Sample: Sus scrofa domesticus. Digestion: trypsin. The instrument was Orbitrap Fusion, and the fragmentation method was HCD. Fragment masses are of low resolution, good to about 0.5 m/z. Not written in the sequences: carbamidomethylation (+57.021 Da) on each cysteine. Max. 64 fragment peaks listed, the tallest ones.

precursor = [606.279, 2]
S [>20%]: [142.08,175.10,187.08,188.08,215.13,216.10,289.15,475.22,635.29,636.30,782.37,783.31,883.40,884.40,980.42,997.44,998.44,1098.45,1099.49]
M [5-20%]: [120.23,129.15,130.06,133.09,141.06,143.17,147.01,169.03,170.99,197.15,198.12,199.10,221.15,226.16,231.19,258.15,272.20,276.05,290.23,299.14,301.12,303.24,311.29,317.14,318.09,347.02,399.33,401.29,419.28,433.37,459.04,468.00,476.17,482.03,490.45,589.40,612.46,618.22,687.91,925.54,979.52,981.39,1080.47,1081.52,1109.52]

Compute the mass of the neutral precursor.
Result 1210.543 Da; calc: (m/z − 1.00728) × 2.

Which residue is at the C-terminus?
Arginine (R).

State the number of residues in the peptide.
Length: 10 residues.

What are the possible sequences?
* ITNTFCGENR 0.99

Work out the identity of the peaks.
120.23 is F immonium, 175.10 is y1, 187.08 is a2, 197.15 is b2-H2O, 215.13 is b2, 272.20 is y2-NH3, 289.15 is y2, 301.12 is a3, 311.29 is b3-H2O, 433.37 is y7-H2O 2+, 475.22 is y4, 476.17 is y4 isotope, 618.22 is y5-NH3, 635.29 is y5, 636.30 is y5 isotope, 782.37 is y6, 783.31 is y6 isotope, 883.40 is y7, 884.40 is y7 isotope, 980.42 is y8-NH3, 981.39 is y8-NH3 isotope, 997.44 is y8, 998.44 is y8 isotope, 1080.47 is y9-H2O, 1081.52 is y9-NH3, 1098.45 is y9, 1099.49 is y9 isotope

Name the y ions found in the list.
y1, y2, y4, y5, y6, y7, y8 and y9.